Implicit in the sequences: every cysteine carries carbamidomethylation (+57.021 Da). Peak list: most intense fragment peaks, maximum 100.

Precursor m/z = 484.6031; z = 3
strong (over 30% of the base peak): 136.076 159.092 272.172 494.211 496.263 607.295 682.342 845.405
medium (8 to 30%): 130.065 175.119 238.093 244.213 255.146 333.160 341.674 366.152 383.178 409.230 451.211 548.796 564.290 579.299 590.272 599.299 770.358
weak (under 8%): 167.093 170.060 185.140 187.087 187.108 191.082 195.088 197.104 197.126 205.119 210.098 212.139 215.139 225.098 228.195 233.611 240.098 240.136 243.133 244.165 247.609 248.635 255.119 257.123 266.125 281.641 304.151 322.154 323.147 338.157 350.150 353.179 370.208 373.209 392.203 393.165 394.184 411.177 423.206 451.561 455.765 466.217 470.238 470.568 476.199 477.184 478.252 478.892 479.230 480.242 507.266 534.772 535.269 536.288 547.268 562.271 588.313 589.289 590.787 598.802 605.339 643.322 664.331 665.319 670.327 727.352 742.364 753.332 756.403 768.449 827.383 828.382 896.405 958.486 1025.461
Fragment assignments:
175.119,y1 +R
768.449,y7
455.765,y9^2 +AA
548.796,y11^2 +GE
605.339,y12^2 +I
243.133,b2 +EL
215.139,a2
Interpretation: ELIGEAAGKLHTGR
Conf.: 90%
Mods: none
Explained intensity: 3%
Protein's organism: Mus musculus
Stretches of unproven order: E1-L2, G4-E5, G8-G13

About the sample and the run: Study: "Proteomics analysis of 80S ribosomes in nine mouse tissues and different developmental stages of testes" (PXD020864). Taxonomy: Mus musculus. Protease for the digest: trypsin. Acquisition details: instrument Orbitrap Fusion Lumos, fragmentation HCD.